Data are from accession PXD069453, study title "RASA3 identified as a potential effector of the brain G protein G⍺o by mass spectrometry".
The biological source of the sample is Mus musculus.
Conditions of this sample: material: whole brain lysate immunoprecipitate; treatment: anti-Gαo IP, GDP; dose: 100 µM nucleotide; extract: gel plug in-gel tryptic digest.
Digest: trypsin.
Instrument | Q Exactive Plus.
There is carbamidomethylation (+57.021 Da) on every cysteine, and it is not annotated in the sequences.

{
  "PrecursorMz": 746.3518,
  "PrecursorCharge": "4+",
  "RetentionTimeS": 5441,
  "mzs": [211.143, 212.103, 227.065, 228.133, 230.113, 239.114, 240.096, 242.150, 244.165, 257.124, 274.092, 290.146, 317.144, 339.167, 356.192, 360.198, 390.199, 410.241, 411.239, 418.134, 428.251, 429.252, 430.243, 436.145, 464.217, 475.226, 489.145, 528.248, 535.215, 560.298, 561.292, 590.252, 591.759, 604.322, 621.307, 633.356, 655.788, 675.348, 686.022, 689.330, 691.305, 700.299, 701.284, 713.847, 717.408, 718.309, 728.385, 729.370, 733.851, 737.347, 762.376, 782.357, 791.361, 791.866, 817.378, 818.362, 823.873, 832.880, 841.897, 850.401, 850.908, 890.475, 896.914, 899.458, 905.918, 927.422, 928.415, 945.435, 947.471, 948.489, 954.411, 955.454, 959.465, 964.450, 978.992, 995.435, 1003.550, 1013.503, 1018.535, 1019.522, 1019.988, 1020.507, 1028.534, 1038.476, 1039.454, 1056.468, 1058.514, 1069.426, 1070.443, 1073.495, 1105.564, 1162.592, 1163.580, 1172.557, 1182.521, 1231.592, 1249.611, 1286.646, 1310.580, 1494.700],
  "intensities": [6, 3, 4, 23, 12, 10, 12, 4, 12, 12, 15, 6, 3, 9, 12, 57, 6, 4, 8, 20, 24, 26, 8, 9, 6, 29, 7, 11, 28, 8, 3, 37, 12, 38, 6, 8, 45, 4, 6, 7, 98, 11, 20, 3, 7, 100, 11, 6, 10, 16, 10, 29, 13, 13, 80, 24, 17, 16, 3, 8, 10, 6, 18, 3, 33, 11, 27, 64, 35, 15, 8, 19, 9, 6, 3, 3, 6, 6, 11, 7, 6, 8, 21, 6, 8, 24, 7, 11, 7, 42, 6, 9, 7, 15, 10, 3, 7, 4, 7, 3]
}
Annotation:
mz,ion
360.198,y3
475.226,y4
590.252,y5
718.309,y6
817.378,y7
945.435,y8
1073.495,y9
1172.557,y10
954.411,b7
1069.426,b8
535.215,b8^2
1182.521,b9
591.759,b9^2
1310.580,b10
655.788,b10^2
691.305,b11^2
1494.700,b12
791.361,b13^2
841.897,b14^2
905.918,b15^2
955.454,b16^2
700.299,y6-H2O
701.284,y6-NH3
927.422,y8-H2O
928.415,y8-NH3
464.217,y8-H2O^2
1056.468,y9-NH3
528.248,y9-H2O^2
948.489,y17-H2O^2
782.357,b13-H2O^2
832.880,b14-H2O^2
896.914,b15-H2O^2
212.103,int(TQ-H2O)
228.133,int(QV)
230.113,int(TQ)
242.150,int(IQ)
257.124,int(QQ)
317.144,int(STQ)
356.192,int(QVQ)
791.866,b13^2+i
Top hit: RHCAYEHDIQALSTQVQQVQDDGQR
Posterior probability: 99%
Mods: only the fixed ones | Cleavages seen: 16 of 24 | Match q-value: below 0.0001 | Source protein: Spectrin beta chain (Sptbn2, Q68FG2) | Residues: 1841-1865 | Taxon: Mus musculus | Precursor neutral mass: 2981.378 Da | Order not fixed by the main ion series: R1-H7, G23-R25